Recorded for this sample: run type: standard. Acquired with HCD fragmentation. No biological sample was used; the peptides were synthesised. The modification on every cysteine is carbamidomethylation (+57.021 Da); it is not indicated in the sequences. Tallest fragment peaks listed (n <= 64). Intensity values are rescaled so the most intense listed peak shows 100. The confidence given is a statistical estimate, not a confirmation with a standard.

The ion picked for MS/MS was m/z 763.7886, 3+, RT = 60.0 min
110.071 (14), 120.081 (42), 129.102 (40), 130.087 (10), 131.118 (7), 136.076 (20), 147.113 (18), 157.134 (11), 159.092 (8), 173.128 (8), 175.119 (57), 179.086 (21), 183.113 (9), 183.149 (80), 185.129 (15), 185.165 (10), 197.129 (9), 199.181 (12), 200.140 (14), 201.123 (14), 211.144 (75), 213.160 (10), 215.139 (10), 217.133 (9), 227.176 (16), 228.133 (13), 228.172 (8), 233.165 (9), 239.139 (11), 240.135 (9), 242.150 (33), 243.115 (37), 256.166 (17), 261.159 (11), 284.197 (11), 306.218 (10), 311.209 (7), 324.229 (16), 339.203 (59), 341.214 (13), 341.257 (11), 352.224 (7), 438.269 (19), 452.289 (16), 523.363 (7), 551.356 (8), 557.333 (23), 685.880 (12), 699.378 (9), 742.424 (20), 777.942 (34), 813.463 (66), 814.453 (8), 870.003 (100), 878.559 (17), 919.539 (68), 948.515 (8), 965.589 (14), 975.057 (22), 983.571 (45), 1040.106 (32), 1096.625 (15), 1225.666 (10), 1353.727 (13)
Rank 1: LPLQVLAALQEMSPARVLALR [0.99]
Monoisotopic mass: 2288.3402 Da; Precursor mass error: +1.6 ppm; Explained intensity: 70%; Cleavages seen: 10 of 20; Residues whose order the peaks leave open: L1-P2, Q10-E11, M12-L20
Assigned peaks: 157.13 (int. LA-CO), 175.12 (y1), 183.15 (a2), 185.13 (int. LA), 185.17 (int. VL-CO), 200.14 (int. QV-CO), 211.14 (b2), 213.16 (int. VL), 228.13 (int. QV), 242.15 (int. LQ), 256.17 (int. LAA), 284.20 (int. VLA), 306.22 (b3-H2O), 324.23 (b3), 339.20 (int. PLQ), 438.27 (int. PLQV), 452.29 (b4), 523.36 (a5), 551.36 (b5), 557.33 (y10²⁺), 685.88 (y12²⁺), 742.42 (y13²⁺), 777.94 (y14²⁺), 813.46 (y15²⁺), 870.00 (y16²⁺), 878.56 (y8-NH3), 919.54 (y17²⁺), 965.59 (y9-NH3), 975.06 (y18-NH3²⁺), 983.57 (y18²⁺), 1040.11 (y19²⁺), 1096.63 (y10-NH3), 1225.67 (y11-NH3), 1353.73 (y12-NH3)